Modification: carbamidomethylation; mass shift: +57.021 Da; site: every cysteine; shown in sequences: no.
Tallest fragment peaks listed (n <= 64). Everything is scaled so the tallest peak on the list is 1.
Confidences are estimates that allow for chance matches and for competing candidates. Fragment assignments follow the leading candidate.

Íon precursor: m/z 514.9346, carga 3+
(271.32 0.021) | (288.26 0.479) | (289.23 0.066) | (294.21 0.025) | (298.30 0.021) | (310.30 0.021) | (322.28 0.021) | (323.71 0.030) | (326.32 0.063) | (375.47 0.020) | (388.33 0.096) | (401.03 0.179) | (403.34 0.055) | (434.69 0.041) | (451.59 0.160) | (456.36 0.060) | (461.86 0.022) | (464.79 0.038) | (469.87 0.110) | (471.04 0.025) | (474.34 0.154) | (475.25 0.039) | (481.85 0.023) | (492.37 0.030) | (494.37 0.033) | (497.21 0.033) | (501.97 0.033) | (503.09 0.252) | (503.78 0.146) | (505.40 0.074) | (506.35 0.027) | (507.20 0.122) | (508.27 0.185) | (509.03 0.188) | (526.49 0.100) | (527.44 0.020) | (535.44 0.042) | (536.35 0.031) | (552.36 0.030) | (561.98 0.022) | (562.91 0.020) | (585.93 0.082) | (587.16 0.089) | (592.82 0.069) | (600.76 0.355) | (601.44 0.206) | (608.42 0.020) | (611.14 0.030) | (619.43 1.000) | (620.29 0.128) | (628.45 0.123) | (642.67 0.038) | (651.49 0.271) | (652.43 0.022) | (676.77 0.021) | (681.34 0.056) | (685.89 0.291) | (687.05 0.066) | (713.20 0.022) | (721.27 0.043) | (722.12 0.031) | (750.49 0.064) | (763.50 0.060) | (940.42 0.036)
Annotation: 288.26: y2, 388.33: b7-H2O++, 401.03: y10+++, 403.34: y3, 469.87: b8-H2O++, 474.34: y4, 475.25: y4 isotope, 526.49: b9-H2O++, 535.44: b9++, 552.36: y9++, 587.16: y5, 600.76: y10++, 619.43: b11-H2O++, 628.45: b11++, 651.49: y11++, 750.49: y6
ID: QLTPSHEYIADLR
Assignment confidence: secure, 99%
Chemical formula: C68H107N19O22; Precursor error: -1.2 ppm; Backbone bonds with an ion: 8 of 12; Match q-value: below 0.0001; Taxon: Magallana gigas; Precursor neutral mass: 1541.782 Da; Order not fixed by the main ion series: Q1-L2, S5-E7, L12-R13

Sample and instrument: In terms of species, the sample is from Magallana gigas. The study asks how hypoxia-reoxygenation stress changes mitochondrial function and the mitochondrial proteome and phosphoproteome of the hypoxia-tolerant Pacific oyster. Gill mitochondria from oysters exposed to normoxia (control), 24 h hypoxia, or hypoxia followed by 1 h reoxygenation were analysed. Total mitochondrial proteome (n=3 per condition) and phosphoprotein-enriched fractions (n=5 per condition) were measured. Experimental condition: material: gill mitochondria; extract: phosphoprotein-enriched mitochondrial proteins. Proteins were subjected to digestion with trypsin. Expect fragment mass errors of up to 0.5 m/z.